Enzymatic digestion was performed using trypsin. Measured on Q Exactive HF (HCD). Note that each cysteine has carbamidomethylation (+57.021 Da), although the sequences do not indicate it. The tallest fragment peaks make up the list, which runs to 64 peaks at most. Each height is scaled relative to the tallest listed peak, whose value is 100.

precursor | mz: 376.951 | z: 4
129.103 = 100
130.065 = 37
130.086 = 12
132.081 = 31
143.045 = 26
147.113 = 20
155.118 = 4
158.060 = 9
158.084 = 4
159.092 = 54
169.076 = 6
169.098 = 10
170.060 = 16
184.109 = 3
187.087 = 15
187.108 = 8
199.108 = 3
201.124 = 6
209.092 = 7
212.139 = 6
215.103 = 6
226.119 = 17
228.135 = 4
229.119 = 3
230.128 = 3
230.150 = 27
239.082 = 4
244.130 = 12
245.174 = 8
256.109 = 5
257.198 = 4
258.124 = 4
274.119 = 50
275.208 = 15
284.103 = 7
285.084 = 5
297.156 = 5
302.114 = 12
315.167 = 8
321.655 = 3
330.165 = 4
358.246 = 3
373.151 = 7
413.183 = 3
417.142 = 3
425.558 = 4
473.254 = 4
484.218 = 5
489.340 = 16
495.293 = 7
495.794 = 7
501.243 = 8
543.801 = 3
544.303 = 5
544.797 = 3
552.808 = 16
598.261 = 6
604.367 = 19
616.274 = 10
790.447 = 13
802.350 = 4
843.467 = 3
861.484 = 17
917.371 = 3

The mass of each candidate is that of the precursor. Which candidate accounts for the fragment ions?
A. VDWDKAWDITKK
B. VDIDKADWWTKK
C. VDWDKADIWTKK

A
Matched b and y ions per candidate: 10 for A, 3 for B and 7 for C.

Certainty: 99%
Labelled peaks: y1-H2O = 129.103 | y1-NH3 = 130.086 | y1 = 147.113 | immonium W = 159.092 | a2 = 187.108 | b2 = 215.103 | y4++ = 245.174 | y2-H2O = 257.198 | y2 = 275.208 | int. DKA = 315.167 | int. DIT = 330.165 | y3-H2O = 358.246 | int. AWD = 373.151 | int. DWD = 417.142 | y4 = 489.340 | y8++ = 495.293 | y8++ iso1 = 495.794 | int. WDKA = 501.243 | y9-H2O++ = 543.801 | y9++ = 552.808 | y5 = 604.367 | y6 = 790.447 | y7-H2O = 843.467 | y7 = 861.484